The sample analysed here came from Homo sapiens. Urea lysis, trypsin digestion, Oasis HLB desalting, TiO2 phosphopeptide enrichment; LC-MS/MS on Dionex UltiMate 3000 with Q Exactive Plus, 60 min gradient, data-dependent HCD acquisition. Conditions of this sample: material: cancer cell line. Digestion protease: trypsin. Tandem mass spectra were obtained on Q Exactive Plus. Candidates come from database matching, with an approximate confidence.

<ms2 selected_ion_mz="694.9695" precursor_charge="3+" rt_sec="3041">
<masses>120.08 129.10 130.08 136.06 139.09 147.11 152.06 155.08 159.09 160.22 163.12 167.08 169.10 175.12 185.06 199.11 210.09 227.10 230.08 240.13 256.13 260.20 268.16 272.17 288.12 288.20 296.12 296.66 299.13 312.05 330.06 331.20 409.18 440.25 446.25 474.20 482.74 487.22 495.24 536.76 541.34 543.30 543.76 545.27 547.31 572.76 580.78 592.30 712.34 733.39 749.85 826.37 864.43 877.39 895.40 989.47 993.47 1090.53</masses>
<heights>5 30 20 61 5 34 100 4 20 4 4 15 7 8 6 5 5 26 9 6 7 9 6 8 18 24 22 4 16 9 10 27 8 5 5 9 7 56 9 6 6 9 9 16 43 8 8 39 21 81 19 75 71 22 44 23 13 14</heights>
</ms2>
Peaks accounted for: 147.11 y1, 260.20 y2, 547.31 y5, 733.39 y6, 864.43 y7, 993.47 y8, 1090.53 y9, 230.08 b2, 487.22 b4, 712.34 b7, 826.37 b8, 129.10 y1-H2O, 536.76 y9-H2O 2+, 749.85 y14-H3PO4 2+, 895.40 b9-H3PO4, 155.08 PG internal, 199.11 PE-CO internal, 227.10 PE internal, 288.12 SEA internal, 159.09 Imm-W
What it could be:
1. DNTRPGANS(ph)PEMWSEAIK | confident
PTMs: phosphorylation on S9; Molecular formula: C84H132N25O33PS; Intensity explained: 51%; Bonds covered: 11 of 17; Protein: ATP-dependent RNA helicase DDX1 (DDX1, Q92499); Residues: 473-490; Order not fixed by the main ion series: D1-N2, T3-R4, P5-A7, S14-A16